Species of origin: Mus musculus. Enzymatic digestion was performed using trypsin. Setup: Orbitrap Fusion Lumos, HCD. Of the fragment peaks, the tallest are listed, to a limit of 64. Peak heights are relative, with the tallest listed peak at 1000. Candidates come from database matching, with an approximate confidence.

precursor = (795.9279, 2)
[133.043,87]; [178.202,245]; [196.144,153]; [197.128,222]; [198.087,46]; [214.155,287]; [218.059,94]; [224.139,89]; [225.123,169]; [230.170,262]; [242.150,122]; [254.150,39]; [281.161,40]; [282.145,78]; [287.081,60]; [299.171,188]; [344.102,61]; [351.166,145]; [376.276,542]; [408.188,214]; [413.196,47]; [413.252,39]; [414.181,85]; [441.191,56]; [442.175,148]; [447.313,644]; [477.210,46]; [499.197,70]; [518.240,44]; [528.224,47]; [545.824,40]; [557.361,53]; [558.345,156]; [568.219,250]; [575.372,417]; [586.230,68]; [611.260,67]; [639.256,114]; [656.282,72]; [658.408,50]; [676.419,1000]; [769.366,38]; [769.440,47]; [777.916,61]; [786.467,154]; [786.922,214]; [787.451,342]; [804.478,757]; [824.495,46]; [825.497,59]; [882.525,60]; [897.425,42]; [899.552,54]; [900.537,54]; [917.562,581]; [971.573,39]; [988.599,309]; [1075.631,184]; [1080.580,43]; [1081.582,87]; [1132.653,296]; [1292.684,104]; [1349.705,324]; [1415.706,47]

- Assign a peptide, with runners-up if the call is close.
  QLGC[Carbamidomethyl]GSALQTQAK[TMT6plex] - 0.99

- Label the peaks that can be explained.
  y4	676.419
y5	804.478
y2	447.313
y6	917.562
y1	376.276
y3	575.372
y5-NH3	787.451
y11	1349.705
y7	988.599
y9	1132.653
a2	214.155
tag ion	230.170
p-H2O²⁺	786.922
b3	299.171
y8	1075.631
b2-NH3	225.123
y3-NH3	558.345
y5-H2O	786.467
b4-NH3	442.175
b2	242.150
y10	1292.684
internal GC[Carbamidomethyl]	218.059
b2-H2O	224.139
imm C(cam)	133.043
b3-NH3	282.145
b7-H2O	656.282
b5-NH3	499.197
b6-NH3	586.230
b4-H2O	441.191
y6-NH3	900.537
y6-H2O	899.552
y3-H2O	557.361
y4-H2O	658.408
b9-H2O	897.425
b3-H2O	281.161
y7-NH3	971.573
b8-H2O	769.366

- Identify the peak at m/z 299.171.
  m/z 299.171 is assigned as b3, that is, the first 3 residues (QLG), charge 1+.

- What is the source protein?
  Scavenger receptor cysteine-rich type 1 protein M130 (Cd163, Q2VLH6), residues 412 to 424.